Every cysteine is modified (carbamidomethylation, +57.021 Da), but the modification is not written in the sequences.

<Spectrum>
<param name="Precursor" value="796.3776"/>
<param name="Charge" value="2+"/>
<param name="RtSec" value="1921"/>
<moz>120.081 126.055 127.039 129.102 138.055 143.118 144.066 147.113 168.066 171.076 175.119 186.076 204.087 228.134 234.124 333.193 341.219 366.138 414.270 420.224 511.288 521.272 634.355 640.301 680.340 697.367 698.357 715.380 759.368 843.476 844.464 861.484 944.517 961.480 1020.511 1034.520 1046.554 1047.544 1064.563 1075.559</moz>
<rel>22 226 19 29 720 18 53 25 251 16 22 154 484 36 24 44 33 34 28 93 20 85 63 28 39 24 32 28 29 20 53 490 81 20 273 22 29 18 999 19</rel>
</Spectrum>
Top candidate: LN[Glycan:HexNAc2Hex2]LTSWK
Confidence: 0.90
Competing matches: -
Mods: an N-glycan of composition HexNAc2Hex2 on N2; Elemental formula: C68H110N12O31; Monoisotopic mass: 1590.7400 Da; Mass error: +0.4 ppm; Cleavages seen: 5 of 6; Source protein: Myeloperoxidase (Mpo, P11247); Species: Mus musculus; Residues the ladder does not order: L1-N2
Interpreted peaks: 1064.563 = Y1 | 138.055 = HexNAc fragment oxonium | 861.484 = Y0 | 204.087 = HexNAc oxonium | 168.066 = HexNAc-2H2O oxonium | 186.076 = HexNAc-H2O oxonium | 420.224 = y(3) | 521.272 = y(4) | 634.355 = y(5) | 144.066 = HexNAc fragment oxonium | 333.193 = y(2) | 228.134 = b(2) | 366.138 = HexHexNAc oxonium | 341.219 = b(3) | 698.357 = b(6)-NH3 | 129.102 = y(1)-H2O | 715.380 = b(6) | 147.113 = y(1) | 697.367 = b(6)-H2O | 511.288 = b(5)-H2O

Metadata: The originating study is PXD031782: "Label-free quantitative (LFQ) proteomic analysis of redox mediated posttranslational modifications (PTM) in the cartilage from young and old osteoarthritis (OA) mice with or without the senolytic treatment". Species: Mus musculus. Recorded for this sample: strain: C57BL/6; material: knee joint cartilage; health: osteoarthritis (anterior cruciate ligament transection). Protease for the digest: trypsin. Spectrometer: Q Exactive HF.